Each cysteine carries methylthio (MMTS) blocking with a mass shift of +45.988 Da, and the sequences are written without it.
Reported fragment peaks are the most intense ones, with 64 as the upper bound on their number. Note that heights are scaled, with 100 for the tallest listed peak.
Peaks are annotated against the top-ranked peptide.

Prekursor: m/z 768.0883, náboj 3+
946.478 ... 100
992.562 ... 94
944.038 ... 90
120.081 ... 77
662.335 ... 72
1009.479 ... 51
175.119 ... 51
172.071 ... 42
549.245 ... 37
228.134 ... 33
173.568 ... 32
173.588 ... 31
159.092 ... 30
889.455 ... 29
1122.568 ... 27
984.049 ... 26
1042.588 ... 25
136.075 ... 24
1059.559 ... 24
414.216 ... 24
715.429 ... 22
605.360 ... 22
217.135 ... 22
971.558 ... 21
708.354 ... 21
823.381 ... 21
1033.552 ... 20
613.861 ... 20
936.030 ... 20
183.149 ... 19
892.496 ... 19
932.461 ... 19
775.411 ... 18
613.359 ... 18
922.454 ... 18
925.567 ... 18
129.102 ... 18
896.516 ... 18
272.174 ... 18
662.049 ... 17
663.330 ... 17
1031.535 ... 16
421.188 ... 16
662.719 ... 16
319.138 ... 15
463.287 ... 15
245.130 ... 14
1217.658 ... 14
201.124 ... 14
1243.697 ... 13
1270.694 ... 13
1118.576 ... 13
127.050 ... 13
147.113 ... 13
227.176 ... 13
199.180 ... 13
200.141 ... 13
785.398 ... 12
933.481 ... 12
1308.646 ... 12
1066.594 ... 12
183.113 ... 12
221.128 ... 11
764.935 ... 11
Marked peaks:
175.12  y1
421.19  y3
549.25  y4
662.34  y5
775.41  y6
889.46  y7
946.48  y8
1059.56  y9
944.04  y17(2+)
992.56  y18(2+)
172.07  b2
319.14  b3
1033.55  b10
1243.70  b12
984.05  y18-17(2+)
199.18  int(LL-28)
200.14  int(NL-28)
217.14  int(FP-28)
227.18  int(LL)
228.13  int(NL)
245.13  int(FP)
120.08  F immonium
ID: GNFPPGPRPLPLLGNLLQMDR - near certain, 99%
Mods: none | Chemical formula: C104H168N30O27S | Theoretical neutral mass: 2301.2416 Da | Precursor mass error: +0.6 ppm | Matched intensity: 51% | Backbone bonds with an ion: 12 of 20 | Measured neutral mass: 2301.243 Da

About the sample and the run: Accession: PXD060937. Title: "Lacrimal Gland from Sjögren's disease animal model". Taxonomy: Mus musculus. The sample: material: lacrimal gland; strain: BALB/c; health: healthy control; time: 38 weeks of age; extract: urea lysate, S-Trap tryptic digest. Proteolytic enzyme: trypsin. MS/MS on Orbitrap Fusion ETD, fragmentation by HCD.